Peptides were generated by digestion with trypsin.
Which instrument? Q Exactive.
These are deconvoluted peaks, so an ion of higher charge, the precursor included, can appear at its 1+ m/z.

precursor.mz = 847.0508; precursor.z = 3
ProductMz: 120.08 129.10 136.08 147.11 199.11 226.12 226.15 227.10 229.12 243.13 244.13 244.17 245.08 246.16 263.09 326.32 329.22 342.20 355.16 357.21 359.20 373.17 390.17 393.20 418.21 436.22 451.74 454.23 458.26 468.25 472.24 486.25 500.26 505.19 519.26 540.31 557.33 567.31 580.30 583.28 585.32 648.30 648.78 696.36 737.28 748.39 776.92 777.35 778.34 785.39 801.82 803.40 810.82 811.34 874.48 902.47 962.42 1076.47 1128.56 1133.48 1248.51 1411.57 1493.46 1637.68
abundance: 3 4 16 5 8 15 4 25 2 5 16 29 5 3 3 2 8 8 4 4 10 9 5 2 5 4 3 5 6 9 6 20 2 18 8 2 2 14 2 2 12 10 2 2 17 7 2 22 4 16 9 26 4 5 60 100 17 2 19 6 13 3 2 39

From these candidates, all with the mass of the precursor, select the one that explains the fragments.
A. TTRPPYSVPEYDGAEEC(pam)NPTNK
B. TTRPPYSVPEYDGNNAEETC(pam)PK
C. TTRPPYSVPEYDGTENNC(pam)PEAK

Choose B, TTRPPYSVPEYDGNNAEETC(pam)PK. Matched fragment ions of the b and y series: 12 for A, 18 for B and 12 for C.

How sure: good, 90%
Labelled peaks: 147.11 y1, 244.17 y2, 418.21 y3, 519.26 y4, 648.30 y5, 777.35 y6, 962.42 y8, 1076.47 y9, 1133.48 y10, 1248.51 y11, 1411.57 y12, 1637.68 y14, 359.20 b3, 803.40 b7, 902.47 b8, 451.74 b8++, 500.26 b9++, 1128.56 b10, 129.10 y1-H2O, 226.15 y2-H2O, 810.82 y14-NH3++, 785.39 b7-H2O, 393.20 b7-H2O++, 874.48 a8, 199.11 int. PE-CO, 227.10 int. PE, 390.17 int. PEY, 505.19 int. PEYD, 136.08 immonium Y